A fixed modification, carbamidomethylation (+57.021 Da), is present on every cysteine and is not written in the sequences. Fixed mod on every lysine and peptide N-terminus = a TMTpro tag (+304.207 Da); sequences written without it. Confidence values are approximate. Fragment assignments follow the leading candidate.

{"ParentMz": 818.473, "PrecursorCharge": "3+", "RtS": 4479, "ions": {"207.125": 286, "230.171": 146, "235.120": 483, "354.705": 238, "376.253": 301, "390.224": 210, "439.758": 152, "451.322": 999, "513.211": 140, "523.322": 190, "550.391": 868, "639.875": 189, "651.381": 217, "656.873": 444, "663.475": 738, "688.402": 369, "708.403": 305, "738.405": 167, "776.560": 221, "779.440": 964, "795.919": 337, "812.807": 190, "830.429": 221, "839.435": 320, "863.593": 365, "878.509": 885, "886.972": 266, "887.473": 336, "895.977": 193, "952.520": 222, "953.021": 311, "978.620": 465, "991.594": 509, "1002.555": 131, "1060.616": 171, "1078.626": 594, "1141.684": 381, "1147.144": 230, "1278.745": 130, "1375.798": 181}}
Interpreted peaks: 451.322 y1, 779.440 b5, 878.509 b6, 550.391 y2, 663.475 y3, 1078.626 b8, 991.594 b7, 235.120 int. PH, 978.620 y6, 656.873 b10(2+), 1141.684 y7, 688.402 y9(2+), 863.593 y5, 795.919 b12(2+), 887.473 b14-H2O(2+) isotope, 839.435 b13(2+), 953.021 b15(2+) isotope, 708.403 b4, 376.253 b1, 207.125 int. PH-CO, 886.972 b14-H2O(2+), 952.520 b15(2+), 776.560 y4, 830.429 b13-H2O(2+), 651.381 b3, 895.977 b14(2+), 523.322 b2, 812.807 parent-NH3(3+), 639.875 y8(2+), 1375.798 y9, 1060.616 b8-H2O, 738.405 b11(2+), 513.211 int. PHYD, 1278.745 y8
Candidate peptides:
1. AFQGAVISPHYDSLLVK	0.99
Mods: only the fixed ones; Bonds covered: 16 of 16; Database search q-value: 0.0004; Specificity: one end was not made by the enzyme; Residues whose order the peaks leave open: none

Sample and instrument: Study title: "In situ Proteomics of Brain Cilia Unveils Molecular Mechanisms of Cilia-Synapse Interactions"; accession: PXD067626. In terms of species, the sample is from Mus musculus. Experimental condition: extract: streptavidin-enriched biotinylated proteins; fraction: fraction 11. Proteins were cut into peptides with trypsin. Fragment ions were generated by HCD.